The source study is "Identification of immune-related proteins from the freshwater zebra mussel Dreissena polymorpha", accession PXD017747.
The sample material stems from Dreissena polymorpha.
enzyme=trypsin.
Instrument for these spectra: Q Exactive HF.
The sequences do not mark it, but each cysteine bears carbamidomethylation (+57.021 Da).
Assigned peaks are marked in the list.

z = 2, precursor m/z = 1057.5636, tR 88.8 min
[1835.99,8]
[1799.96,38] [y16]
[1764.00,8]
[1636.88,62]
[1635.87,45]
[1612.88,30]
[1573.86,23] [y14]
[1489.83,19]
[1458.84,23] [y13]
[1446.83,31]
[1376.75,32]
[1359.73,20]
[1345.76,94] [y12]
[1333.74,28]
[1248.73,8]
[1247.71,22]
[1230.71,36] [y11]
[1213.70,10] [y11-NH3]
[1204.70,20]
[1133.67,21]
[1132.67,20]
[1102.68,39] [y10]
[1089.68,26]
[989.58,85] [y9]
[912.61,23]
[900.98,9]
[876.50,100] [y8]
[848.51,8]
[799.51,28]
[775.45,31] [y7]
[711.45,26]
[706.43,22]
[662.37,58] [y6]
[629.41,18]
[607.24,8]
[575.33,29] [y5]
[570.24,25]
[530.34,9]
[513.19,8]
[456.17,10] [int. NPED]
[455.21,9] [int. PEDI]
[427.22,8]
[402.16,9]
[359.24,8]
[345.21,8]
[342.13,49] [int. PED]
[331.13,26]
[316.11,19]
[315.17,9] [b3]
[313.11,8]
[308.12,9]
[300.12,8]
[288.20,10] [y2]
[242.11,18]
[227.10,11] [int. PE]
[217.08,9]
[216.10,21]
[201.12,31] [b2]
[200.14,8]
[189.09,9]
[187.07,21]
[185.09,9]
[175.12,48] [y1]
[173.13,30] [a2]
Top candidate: SLNPEDIDQLITISGMVIR, probability 99%
Chemical formula: C91H156N24O31S | Theoretical neutral mass: 2113.1089 Da | Bonds covered: 14 of 18 | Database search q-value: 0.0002 | Protein match: DNA replication licensing factor MCM4 (DPMN_179820, A0A9D4EHU2) | Species: Dreissena polymorpha | Measured neutral mass: 2113.113 Da | Residues whose order the peaks leave open: S1-L2, P4-E5, G15-V17